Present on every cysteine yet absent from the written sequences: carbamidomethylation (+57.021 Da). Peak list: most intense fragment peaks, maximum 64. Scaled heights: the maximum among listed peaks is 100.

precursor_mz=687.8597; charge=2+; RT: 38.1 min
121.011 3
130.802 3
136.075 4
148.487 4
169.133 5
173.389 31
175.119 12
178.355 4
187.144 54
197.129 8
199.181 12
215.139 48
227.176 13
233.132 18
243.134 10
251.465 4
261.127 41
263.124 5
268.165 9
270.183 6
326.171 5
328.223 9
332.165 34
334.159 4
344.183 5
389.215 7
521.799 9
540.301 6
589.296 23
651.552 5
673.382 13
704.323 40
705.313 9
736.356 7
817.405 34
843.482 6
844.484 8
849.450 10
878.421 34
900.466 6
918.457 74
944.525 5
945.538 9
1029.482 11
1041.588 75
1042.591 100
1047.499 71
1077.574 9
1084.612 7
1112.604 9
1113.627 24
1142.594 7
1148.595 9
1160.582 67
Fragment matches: 175.119 is y1+ +R; 389.215 is y3+ +VD; 589.296 is y5+ +AE; 704.323 is y6+ +D; 817.405 is y7+ +I; 918.457 is y8+ +T; 1047.499 is y9+ +E; 1160.582 is y10+ +L; 215.139 is b2+ +TL; 328.223 is b3+ +L; 1029.482 is y9-H2O+; 197.129 is b2-H2O+; 540.301 is b5-H2O+; 187.144 is a2+; 199.181 is int(LL-CO); 227.176 is int(LL); 243.134 is int(LE); 326.171 is int(LET-H2O); 344.183 is int(LET)
Top hit: TLLETIDAEVDR (secure)
Modifications: none | Calculated mass: 1373.7038 Da | Precursor error: +0.7 ppm | Backbone bonds with an ion: 8 of 11 | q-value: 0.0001 | Organism: Ferrimicrobium acidiphilum | Observed mass: 1373.705 Da | Order not shown by the fragments: T1-L2, A8-E9, V10-D11
Probably mixed in: M[+15.9949]LAPTGIGALWAR/2 at m/z 686.87, with 261.127 is b2+; 332.165 is b3+; 673.382 is y6+; 843.482 is y8+; 1041.588 is y10+

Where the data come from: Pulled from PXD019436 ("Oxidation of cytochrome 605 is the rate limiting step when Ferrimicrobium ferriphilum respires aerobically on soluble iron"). Organism of origin: Ferrimicrobium acidiphilum DSM 19497. Sample conditions: run type: fraction series; strain: DSM 19497; material: cells; fraction: basic reverse phase fraction 05. The peptides come from proteins digested with trypsin. The peptide ions were fragmented by HCD; the mass spectrometer was Orbitrap Fusion.